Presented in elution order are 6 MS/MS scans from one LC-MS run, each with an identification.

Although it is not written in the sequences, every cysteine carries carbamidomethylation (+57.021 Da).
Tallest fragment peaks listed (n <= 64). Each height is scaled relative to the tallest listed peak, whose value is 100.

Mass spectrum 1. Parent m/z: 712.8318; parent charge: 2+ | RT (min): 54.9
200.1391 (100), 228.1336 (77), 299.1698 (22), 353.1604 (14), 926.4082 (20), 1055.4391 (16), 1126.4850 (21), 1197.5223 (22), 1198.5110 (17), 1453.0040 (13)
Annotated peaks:
mz,ion
926.4082,y7
1055.4391,y8 +E
1126.4850,y9 +A
1197.5223,y10 +A
228.1336,b2 +NL
299.1698,b3 +A
200.1391,a2
Best hit: NLAAETEQEYEK
Certainty: highly likely
Modifications: none
Chemical formula: C60H93N15O25
Share of listed intensity explained: 86%
Measured neutral mass: 1423.649 Da

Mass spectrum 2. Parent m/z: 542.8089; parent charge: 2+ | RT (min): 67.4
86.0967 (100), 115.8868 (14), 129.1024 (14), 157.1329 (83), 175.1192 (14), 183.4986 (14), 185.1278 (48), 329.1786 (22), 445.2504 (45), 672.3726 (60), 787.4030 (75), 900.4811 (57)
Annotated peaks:
mz,ion
175.1192,y1 +R
445.2504,y5
672.3726,y8 +GAV
787.4030,y9 +D
900.4811,y10 +L
185.1278,b2 +AL
157.1329,a2
86.0967,immonium L/I
Best hit: ALLDGAVAAGAR
Certainty: highly likely
Modifications: none
Chemical formula: C46H81N15O15
Share of listed intensity explained: 88%
Measured neutral mass: 1083.603 Da

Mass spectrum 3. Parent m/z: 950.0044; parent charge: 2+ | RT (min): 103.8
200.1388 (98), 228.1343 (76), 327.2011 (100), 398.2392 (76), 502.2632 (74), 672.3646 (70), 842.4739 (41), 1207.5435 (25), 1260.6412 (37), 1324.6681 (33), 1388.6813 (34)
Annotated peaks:
mz,ion
502.2632,y5
672.3646,y7 +GL
842.4739,y9 +GL
1260.6412,y13
1388.6813,y15 +GA
228.1343,b2 +NI
327.2011,b3 +V
398.2392,b4 +A
200.1388,a2
Best hit: NIVALGAGM[Oxidation]VDGLGLGPNSK
Certainty: highly likely
Modifications: oxidation on M9
Chemical formula: C81H139N23O27S
Share of listed intensity explained: 91%
Measured neutral mass: 1897.994 Da

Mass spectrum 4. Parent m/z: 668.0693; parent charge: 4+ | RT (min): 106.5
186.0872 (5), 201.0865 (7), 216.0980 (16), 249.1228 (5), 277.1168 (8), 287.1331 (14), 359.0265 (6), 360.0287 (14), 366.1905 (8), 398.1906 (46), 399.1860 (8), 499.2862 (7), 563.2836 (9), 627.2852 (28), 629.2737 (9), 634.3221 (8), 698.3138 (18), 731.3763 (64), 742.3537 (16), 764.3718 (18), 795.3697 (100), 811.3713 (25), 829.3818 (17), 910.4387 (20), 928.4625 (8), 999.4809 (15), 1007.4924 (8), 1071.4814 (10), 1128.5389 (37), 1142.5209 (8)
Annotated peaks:
mz,ion
627.2852,y5
698.3138,y6 +A
795.3697,y7 +P
398.1906,y7++
1071.4814,y9 +FE
1142.5209,y10 +A
629.2737,b5
742.3537,b6 +L
829.3818,b7 +S
928.4625,b8 +V
999.4809,b9 +A
1128.5389,b10 +E
764.3718,b14++
563.2836,y5-CH4SO
634.3221,y6-CH4SO
731.3763,y7-CH4SO
366.1905,y7-CH4SO++
1007.4924,y9-CH4SO
811.3713,b7-H2O
910.4387,b8-H2O
186.0872,internal-NA
201.0865,internal-AE
216.0980,internal-TN
249.1228,internal-FE-CO
277.1168,internal-FE
287.1331,internal-TNA
Best hit: AYHEQLSVAEITNAAFEPASM[Oxidation]M[Oxidation]VK
Certainty: highly likely
Modifications: oxidation on M21 and oxidation on M22
Chemical formula: C116H181N29O39S2
Share of listed intensity explained: 94%
Measured neutral mass: 2668.248 Da

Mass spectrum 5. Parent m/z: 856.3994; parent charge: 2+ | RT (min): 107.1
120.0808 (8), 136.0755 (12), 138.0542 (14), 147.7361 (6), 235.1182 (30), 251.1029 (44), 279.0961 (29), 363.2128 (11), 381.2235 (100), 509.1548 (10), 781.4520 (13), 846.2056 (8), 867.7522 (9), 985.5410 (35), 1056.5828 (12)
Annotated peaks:
mz,ion
381.2235,y3 +PHK
781.4520,y7
985.5410,y9 +GF
1056.5828,y10 +A
279.0961,b2 +DY
509.1548,b4 +DD
363.2128,y3-H2O
251.1029,a2
235.1182,internal-PH
120.0808,immonium F
136.0755,immonium Y
Best hit: DYDDFAGFSVTIPHK
Certainty: highly likely
Modifications: none
Chemical formula: C79H110N18O25
Share of listed intensity explained: 89%
Measured neutral mass: 1710.784 Da

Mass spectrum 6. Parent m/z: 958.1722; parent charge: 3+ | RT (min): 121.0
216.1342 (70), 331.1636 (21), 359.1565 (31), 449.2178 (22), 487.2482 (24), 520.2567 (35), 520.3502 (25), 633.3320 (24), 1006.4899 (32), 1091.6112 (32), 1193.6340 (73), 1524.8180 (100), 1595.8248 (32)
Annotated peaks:
mz,ion
520.3502,y4
1091.6112,y10
1524.8180,y15
1193.6340,y24++
359.1565,b4
487.2482,b5 +K
331.1636,a4
216.1342,internal-SK
449.2178,internal-PGFF
520.2567,internal-PGFFA
Best hit: VGDSKPGFFAIASAPGAHAGSGQLEFLIK
Certainty: highly likely
Modifications: none
Chemical formula: C132H202N34O38
Share of listed intensity explained: 83%
Measured neutral mass: 2871.495 Da

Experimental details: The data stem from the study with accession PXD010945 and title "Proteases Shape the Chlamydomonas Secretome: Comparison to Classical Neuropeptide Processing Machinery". The material is from Chlamydomonas reinhardtii. Sample details: material: soluble secretome of mating gametes; extract: SDS-PAGE gel slice, tryptic digest. Protease used: trypsin. The measurements were made on Orbitrap Fusion.